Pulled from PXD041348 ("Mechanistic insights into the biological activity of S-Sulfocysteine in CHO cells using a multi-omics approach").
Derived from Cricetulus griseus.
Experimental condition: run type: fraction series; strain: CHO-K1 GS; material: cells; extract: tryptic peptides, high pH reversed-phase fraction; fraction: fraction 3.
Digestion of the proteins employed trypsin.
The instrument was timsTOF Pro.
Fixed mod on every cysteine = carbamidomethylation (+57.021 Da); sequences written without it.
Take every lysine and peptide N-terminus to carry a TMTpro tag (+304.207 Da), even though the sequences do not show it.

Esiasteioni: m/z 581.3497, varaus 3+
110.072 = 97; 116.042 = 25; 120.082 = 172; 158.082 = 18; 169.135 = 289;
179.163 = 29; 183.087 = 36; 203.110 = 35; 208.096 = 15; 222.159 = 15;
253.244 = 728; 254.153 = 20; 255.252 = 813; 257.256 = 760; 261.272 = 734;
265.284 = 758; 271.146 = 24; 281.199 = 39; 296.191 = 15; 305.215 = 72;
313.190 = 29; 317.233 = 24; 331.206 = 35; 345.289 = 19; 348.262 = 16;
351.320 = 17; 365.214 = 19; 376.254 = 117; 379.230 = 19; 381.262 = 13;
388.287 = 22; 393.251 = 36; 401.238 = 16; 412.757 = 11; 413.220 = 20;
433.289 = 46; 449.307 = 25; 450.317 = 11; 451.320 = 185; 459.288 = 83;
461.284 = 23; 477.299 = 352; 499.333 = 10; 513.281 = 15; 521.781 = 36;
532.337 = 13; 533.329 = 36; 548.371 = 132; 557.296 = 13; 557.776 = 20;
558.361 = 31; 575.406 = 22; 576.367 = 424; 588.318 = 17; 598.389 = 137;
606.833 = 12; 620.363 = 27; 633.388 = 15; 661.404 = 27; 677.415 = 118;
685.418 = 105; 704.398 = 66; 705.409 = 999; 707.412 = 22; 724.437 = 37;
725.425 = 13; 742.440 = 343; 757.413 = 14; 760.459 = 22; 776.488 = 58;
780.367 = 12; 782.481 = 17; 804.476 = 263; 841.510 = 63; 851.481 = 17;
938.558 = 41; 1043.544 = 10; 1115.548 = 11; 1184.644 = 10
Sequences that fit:
* ATVEVPVGSFK - 99%
Formula: C68[13C]14H134N14[15N]4O22 | Monoisotopic mass: 1741.0271 Da | Error: +0.1 ppm | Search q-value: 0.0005 | Precursor neutral mass: 1741.027 Da
Ion assignments: 120.082 -> immonium F, 305.215 -> tag ion, 376.254 -> b1, 449.307 -> a2, 451.320 -> y1, 459.288 -> b2-H2O, 477.299 -> b2, 548.371 -> a3, 558.361 -> b3-H2O, 576.367 -> b3, 598.389 -> y2, 677.415 -> a4, 685.418 -> y3, 705.409 -> b4, 724.437 -> y4-H2O, 742.440 -> y4, 776.488 -> a5, 804.476 -> b5, 841.510 -> y5, 938.558 -> y6